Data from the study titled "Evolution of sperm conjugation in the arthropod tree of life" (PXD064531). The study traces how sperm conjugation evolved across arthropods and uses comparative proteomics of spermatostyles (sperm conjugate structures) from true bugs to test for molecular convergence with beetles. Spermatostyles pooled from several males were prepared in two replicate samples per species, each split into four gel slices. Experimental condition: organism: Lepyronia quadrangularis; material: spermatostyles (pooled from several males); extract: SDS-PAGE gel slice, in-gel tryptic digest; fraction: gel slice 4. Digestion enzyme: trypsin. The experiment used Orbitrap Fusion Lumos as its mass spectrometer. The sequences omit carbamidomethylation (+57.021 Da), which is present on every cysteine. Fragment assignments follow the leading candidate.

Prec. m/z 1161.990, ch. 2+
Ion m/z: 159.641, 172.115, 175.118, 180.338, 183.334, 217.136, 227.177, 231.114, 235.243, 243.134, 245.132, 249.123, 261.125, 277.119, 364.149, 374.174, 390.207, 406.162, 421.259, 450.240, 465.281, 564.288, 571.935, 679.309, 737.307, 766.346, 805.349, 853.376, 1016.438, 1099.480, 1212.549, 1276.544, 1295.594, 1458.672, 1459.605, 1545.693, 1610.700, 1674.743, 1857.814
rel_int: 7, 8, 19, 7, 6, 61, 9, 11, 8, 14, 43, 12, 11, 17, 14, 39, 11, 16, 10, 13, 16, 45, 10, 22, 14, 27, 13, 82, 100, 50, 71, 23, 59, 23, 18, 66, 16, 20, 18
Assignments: y1 +R 175.118 | y3 +QF 450.240 | y4 +N 564.288 | y5 +D 679.309 | y6 +S 766.346 | y7 +S 853.376 | y8 +Y 1016.438 | y10 +LM[Oxidation] 1276.544 | b2 +ML 245.132 | b3 +E 374.174 | b6 +FES 737.307 | y9-CH4SO 1099.480 | a2 217.136 | int(LE) 243.134 | int(EF-CO) 249.123 | int(M[Oxidation]L) 261.125 | int(EF) 277.119 | int(FES) 364.149
Candidates, best first:
- MLEFESYM[Oxidation]LM[Oxidation]YSSDNQFR: 99%
Modifications: oxidation on M8 and oxidation on M10 | Molecular formula: C101H147N23O34S3 | Share of listed intensity explained: 59% | Bonds covered: 11 of 17 | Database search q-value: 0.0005 | From protein: Cytochrome c oxidase subunit 2 (COII, D8WYI2) | Position in protein: 114-131 | Observed mass: 2321.965 Da